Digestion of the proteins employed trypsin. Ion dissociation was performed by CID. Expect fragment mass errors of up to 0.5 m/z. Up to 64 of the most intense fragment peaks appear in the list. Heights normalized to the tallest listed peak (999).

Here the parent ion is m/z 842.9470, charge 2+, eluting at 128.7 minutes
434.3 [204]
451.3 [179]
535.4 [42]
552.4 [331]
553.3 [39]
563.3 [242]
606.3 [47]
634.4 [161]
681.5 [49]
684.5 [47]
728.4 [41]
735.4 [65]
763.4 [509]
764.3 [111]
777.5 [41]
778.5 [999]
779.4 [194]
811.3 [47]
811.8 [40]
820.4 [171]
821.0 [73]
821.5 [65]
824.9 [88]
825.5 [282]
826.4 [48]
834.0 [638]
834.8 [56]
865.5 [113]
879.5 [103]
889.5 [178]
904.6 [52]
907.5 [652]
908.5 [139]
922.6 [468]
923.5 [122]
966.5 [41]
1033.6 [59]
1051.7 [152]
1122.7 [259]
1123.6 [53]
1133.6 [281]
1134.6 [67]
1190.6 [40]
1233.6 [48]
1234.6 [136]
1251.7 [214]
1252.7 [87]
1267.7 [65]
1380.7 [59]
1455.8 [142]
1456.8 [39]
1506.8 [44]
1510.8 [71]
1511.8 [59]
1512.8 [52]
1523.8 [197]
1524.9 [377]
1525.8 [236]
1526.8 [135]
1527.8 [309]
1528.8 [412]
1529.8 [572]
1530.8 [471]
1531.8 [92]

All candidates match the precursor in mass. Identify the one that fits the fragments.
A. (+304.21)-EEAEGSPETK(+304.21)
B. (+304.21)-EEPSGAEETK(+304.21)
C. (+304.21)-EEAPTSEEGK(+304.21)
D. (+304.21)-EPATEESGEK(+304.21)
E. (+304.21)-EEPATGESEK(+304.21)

Answer: A, (+304.21)-EEAEGSPETK(+304.21).

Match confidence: 0.99
Ions assigned: 434.3 = b1 | 451.3 = y1 | 552.4 = y2 | 553.3 = y2 iso1 | 563.3 = b2 | 606.3 = a3 | 634.4 = b3 | 681.5 = y3 | 735.4 = a4 | 763.4 = b4 | 764.3 = b4 iso1 | 778.5 = y4 | 779.4 = y4 iso1 | 820.4 = b5 | 834.0 = precursor-H2O^2 | 865.5 = y5 | 879.5 = a6 | 889.5 = b6-H2O | 904.6 = y6-H2O | 907.5 = b6 | 908.5 = b6 iso1 | 922.6 = y6 | 923.5 = y6 iso1 | 1033.6 = y7-H2O | 1051.7 = y7 | 1122.7 = y8 | 1123.6 = y8 iso1 | 1133.6 = b8 | 1134.6 = b8 iso1 | 1233.6 = y9-H2O | 1234.6 = b9 | 1251.7 = y9 | 1252.7 = y9 iso1